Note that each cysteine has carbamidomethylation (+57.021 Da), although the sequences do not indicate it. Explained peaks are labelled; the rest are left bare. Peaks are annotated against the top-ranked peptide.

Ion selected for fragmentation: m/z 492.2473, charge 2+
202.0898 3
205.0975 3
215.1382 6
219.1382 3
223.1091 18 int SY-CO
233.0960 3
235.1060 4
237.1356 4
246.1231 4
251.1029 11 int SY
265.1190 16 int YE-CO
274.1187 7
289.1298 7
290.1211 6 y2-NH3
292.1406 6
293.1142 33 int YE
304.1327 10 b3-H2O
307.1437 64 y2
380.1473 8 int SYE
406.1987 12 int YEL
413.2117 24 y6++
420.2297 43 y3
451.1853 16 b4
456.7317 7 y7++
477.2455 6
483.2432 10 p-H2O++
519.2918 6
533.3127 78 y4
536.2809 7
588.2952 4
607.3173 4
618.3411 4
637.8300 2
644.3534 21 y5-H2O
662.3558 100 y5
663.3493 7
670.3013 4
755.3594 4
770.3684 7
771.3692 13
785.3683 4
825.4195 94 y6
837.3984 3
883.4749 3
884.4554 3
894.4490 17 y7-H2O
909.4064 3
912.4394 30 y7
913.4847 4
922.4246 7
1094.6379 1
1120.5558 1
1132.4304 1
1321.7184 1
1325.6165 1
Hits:
- ASYELLCK, probability 99%
Chemical formula: C43H70N10O14S
Precursor error: +0.7 ppm
Bond coverage: 6 of 7
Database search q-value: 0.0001

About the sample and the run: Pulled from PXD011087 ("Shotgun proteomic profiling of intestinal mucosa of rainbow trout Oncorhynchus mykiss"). Taxonomy: Oncorhynchus mykiss. Digestion of the proteins employed trypsin. Instrument of acquisition: TripleTOF 5600.